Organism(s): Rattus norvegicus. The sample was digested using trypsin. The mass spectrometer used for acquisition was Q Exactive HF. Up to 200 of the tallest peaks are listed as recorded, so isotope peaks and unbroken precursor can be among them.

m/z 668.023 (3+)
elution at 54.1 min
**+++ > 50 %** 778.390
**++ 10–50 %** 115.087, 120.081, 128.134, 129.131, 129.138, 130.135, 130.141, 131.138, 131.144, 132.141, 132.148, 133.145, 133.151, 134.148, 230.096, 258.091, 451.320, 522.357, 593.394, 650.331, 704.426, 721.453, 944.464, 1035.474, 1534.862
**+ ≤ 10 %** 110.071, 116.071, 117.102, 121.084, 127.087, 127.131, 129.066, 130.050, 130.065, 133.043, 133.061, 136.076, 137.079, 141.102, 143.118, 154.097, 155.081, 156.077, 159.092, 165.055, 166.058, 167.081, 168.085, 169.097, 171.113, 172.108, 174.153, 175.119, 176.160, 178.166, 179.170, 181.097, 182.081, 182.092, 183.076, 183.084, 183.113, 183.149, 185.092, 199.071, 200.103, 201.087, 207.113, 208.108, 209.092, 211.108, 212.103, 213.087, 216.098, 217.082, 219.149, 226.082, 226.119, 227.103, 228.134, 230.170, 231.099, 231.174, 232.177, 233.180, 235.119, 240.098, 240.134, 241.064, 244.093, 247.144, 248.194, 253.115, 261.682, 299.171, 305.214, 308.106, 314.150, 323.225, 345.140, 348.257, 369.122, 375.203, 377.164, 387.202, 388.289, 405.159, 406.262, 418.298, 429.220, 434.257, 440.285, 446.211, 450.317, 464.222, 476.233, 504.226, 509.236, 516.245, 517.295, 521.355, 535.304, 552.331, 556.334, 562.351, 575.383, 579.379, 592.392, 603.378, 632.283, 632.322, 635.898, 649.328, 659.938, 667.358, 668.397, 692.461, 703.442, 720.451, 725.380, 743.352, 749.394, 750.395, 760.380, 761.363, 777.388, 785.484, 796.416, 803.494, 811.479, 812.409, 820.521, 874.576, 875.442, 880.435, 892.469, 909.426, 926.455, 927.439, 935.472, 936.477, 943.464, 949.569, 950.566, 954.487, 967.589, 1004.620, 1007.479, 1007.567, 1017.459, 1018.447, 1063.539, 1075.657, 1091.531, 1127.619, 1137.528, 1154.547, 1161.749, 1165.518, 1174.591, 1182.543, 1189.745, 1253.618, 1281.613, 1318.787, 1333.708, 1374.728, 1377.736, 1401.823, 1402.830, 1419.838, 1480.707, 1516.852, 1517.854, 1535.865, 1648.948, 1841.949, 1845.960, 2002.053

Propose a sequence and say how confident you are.
(tmtpro)-ETDQPC(cam)FVQAAK(tmtpro)
Estimated confidence: almost certain

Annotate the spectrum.
120.081 = F immonium; 121.084 = F immonium isotope; 127.131 = reporter ion; 128.134 = reporter ion; 129.131 = reporter ion; 129.138 = reporter ion; 130.135 = reporter ion; 130.141 = reporter ion; 131.138 = reporter ion; 131.144 = reporter ion; 132.141 = reporter ion; 132.148 = reporter ion; 133.043 = C(cam) immonium; 133.145 = reporter ion; 133.151 = reporter ion; 134.148 = reporter ion; 172.108 = int. QA-CO; 199.071 = int. TD-H2O; 200.103 = int. QA; 216.098 = int. DQ-CO; 217.082 = int. TD; 219.149 = int. FV-CO; 226.119 = int. QP; 228.134 = int. VQ; 230.096 = int. PC(cam)-CO; 231.099 = int. PC(cam)-CO isotope; 244.093 = int. DQ; 247.144 = int. FV; 258.091 = int. PC(cam); 261.682 = y2++; 299.171 = int. VQA; 305.214 = intact tag; 308.106 = int. C(cam)F; 345.140 = int. TDQ; 375.203 = int. FVQ; 405.159 = int. PC(cam)F; 406.262 = a1; 434.257 = b1; 451.320 = y1; 504.226 = int. PC(cam)FV; 517.295 = b2-H2O; 522.357 = y2; 535.304 = b2; 575.383 = y3-H2O; 593.394 = y3; 632.283 = int. PC(cam)FVQ; 632.322 = b3-H2O; 650.331 = b3; 703.442 = y4-H2O; 704.426 = y4-NH3; 721.453 = y4; 725.380 = y10-H2O++; 750.395 = a4; 760.380 = b4-H2O; 761.363 = b4-NH3; 778.390 = b4; 803.494 = y5-NH3; 820.521 = y5; 875.442 = b5; 950.566 = y6-NH3; 967.589 = y6; 1007.479 = a6; 1017.459 = b6-H2O; 1018.447 = b6-NH3; 1035.474 = b6; 1127.619 = y7; 1154.547 = a7; 1165.518 = b7-NH3; 1182.543 = b7; 1253.618 = a8; 1281.613 = b8; 1480.707 = b10; 2002.053 = p